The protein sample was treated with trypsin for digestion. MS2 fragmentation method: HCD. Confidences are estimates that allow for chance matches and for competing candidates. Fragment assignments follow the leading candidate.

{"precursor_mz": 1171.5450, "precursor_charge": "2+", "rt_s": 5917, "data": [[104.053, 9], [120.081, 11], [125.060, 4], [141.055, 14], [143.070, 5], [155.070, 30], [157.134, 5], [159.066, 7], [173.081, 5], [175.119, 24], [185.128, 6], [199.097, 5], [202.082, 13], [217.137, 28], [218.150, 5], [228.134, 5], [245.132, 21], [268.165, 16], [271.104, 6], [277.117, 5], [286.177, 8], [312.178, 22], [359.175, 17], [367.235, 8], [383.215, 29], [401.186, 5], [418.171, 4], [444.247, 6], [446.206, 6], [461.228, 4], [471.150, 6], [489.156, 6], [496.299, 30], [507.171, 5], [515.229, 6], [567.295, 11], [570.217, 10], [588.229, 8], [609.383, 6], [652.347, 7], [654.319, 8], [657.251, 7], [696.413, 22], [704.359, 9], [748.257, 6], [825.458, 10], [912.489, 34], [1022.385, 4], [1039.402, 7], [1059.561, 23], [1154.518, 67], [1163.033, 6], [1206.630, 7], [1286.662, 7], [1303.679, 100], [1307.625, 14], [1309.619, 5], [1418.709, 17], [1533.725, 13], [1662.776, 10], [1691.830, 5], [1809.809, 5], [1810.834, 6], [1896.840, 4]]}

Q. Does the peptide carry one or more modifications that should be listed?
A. None.

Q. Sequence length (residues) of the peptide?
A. A total of 20 residues.

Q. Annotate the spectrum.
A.
175.12	y(1)
312.18	y(2)
383.22	y(3)
496.30	y(4)
609.38	y(5)
696.41	y(6)
825.46	y(7)
912.49	y(8)
1059.56	y(9)
1206.63	y(10)
1303.68	y(11)
652.35	y(11)²⁺
1418.71	y(12)
1533.73	y(13)
1662.78	y(14)
245.13	b(2)
359.18	b(3)
446.21	b(4)
1039.40	b(9)
1286.66	y(11)-NH3
515.23	b(5)-H2O
1022.39	b(9)-NH3
217.14	a(2)
1163.03	p-NH3²⁺
157.13	internal LA-CO
185.13	internal LA
202.08	internal NS
228.13	internal LN
277.12	internal FE
507.17	internal FEDD
104.05	Imm-M
120.08	Imm-F

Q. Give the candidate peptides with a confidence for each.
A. MLNSSFEDDPFFSESILAHR
Reliability: high, 99%

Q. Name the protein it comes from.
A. Myeloid leukemia factor 1 (MLF1, P58340), residues 4 to 23.

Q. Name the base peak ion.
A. It is y(11) at m/z 1303.679: the last 11 residues (PFFSESILAHR), charge 1+.